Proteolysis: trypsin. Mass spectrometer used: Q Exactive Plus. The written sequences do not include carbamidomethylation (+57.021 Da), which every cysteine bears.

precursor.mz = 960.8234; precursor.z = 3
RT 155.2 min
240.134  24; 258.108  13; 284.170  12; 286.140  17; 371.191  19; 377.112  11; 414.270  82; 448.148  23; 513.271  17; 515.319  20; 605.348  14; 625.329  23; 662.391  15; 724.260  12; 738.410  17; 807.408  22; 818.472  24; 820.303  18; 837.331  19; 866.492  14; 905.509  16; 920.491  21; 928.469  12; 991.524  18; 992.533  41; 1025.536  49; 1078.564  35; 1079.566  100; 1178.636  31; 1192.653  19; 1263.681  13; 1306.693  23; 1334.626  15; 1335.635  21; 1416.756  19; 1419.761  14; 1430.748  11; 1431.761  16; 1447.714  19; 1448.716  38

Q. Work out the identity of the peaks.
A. 414.270 [y4], 515.319 [y5], 662.391 [y6], 818.472 [y8], 905.509 [y9], 992.533 [y10], 1079.566 [y11], 1178.636 [y12], 1306.693 [y13], 1419.761 [y14], 377.112 [b3], 448.148 [b4], 724.260 [b6], 837.331 [b7], 820.303 [b7-NH3]

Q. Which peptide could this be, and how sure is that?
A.
#1 M(ox)DNAFELPTGAGLQLQVSSSGVFTPGIK [99%]